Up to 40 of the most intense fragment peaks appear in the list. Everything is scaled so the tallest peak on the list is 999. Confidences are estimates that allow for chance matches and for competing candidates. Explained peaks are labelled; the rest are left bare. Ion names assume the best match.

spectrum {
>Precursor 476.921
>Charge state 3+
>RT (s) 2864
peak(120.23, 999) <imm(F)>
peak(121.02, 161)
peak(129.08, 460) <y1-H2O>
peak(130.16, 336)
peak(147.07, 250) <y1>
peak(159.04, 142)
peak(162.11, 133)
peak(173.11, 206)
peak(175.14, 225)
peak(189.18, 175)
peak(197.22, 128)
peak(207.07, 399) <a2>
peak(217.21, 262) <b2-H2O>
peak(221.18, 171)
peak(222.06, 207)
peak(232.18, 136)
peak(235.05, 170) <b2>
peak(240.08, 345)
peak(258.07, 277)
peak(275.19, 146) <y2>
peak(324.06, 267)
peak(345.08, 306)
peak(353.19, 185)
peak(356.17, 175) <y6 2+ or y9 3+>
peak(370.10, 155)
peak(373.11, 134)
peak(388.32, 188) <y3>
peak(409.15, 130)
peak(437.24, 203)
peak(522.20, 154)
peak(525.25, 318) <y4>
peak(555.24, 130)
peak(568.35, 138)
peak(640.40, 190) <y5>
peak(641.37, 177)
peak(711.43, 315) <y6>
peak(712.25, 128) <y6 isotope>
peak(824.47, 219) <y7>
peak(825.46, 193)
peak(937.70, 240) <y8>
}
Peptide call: FSEQLLADHLQK
Posterior probability: 99%
Elemental formula: C64H101N17O20; Theoretical neutral mass: 1427.7409 Da; Share of listed intensity explained: 48%; Bonds covered: 9 of 11; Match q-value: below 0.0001

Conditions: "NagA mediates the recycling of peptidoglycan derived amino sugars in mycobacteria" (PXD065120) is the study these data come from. The sample was obtained from Mycolicibacterium smegmatis. Experimental condition: material: whole cells; medium: Middlebrook 7H9; time: mid-exponential phase (OD600 0.8); genotype: nagA deletion mutant. Protein digestion was performed with trypsin. The peptides were measured on Orbitrap Fusion. Fragments were measured at unit resolution, so match them within 0.5 m/z.